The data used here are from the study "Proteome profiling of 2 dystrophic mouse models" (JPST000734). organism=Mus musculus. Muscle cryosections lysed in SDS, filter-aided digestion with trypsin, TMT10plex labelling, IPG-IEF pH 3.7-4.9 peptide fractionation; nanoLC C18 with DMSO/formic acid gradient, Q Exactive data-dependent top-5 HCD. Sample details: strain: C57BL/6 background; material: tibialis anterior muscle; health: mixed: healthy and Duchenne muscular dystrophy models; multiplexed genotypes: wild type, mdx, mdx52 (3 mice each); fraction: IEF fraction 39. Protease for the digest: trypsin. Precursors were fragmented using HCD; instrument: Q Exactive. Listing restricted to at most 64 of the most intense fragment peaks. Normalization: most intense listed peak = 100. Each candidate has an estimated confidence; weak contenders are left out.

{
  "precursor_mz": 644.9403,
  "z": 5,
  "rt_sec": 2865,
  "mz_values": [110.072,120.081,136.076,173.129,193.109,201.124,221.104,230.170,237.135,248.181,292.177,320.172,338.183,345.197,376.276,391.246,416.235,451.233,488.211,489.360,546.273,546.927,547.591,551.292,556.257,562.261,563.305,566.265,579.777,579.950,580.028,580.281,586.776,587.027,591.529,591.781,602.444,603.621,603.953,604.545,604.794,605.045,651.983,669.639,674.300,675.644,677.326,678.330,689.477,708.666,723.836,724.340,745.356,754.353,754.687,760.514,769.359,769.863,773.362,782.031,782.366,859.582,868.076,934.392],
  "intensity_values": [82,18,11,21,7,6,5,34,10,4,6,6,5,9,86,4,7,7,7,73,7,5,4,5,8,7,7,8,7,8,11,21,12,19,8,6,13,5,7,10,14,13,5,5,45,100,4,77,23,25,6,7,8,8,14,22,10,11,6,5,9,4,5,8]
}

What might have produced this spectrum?
- [TMT6plex]-DAFDAGERPSFDRDTDVHTVASLLK[TMT6plex], probability 0.99

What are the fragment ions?
376.276 is y1 +K[TMT6plex], 489.360 is y2 +L, 602.444 is y3 +L, 689.477 is y4 +S, 760.514 is y5 +A, 859.582 is y6 +V, 345.197 is b1 +[TMT6plex]-D, 416.235 is b2 +A, 563.305 is b3 +F, 678.330 is b4 +D, 546.273 is b8++, 769.359 is b12++, 603.621 is b14+++ +RD, 675.644 is b16+++ +TD, 708.666 is b17+++ +V, 754.353 is b18+++ +H, 173.129 is int. TV-CO, 201.124 is int. TV, 237.135 is int. VH, 320.172 is int. VHT-H2O, 338.183 is int. VHT, 488.211 is int. DRDT, 110.072 is H immonium, 120.081 is F immonium, 230.170 is tag ion, 603.953 is b14+++ isotope, 754.687 is b18+++ isotope, 769.863 is b12++ isotope